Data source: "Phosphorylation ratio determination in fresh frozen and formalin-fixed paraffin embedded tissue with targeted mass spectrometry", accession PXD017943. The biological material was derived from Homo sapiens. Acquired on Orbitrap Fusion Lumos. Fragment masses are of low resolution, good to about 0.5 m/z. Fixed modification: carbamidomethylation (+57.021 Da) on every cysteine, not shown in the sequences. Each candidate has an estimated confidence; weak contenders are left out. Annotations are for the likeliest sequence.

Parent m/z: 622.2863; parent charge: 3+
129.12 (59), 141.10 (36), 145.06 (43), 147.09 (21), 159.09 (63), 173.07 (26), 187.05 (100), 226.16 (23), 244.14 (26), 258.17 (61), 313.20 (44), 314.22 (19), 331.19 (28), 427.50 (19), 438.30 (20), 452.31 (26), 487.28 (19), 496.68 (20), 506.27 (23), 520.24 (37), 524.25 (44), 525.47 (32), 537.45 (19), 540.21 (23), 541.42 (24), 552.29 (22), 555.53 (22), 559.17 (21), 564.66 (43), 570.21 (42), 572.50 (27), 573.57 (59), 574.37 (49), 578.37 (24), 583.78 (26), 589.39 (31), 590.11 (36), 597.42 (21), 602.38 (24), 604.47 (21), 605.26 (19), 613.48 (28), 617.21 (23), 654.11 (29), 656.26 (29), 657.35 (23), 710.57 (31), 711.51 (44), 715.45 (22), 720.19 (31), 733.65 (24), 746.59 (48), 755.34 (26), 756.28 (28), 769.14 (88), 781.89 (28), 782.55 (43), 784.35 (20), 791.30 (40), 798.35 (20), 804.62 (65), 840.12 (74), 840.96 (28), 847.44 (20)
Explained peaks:
187.05	b2
769.14	y15++
840.12	y17++
804.62	y16++
159.09	a2
258.17	b3
129.12	y1-H2O
782.55	b8
520.24	b11++
590.11	precursor-H3PO4+++
656.26	y6
331.19	y3
755.34	y7
733.65	y14++
147.09	y1
487.28	y5-H3PO4
Plausible peptides:
#1 GEAAAERPGEAAVASS(ph)PSK: 0.80
#2 GEAAAERPGEAAVASSPS(ph)K: 0.10
#3 GEAAAERPGEAAVAS(ph)SPSK: 0.10
Taxon: Homo sapiens; Observed mass: 1863.837 Da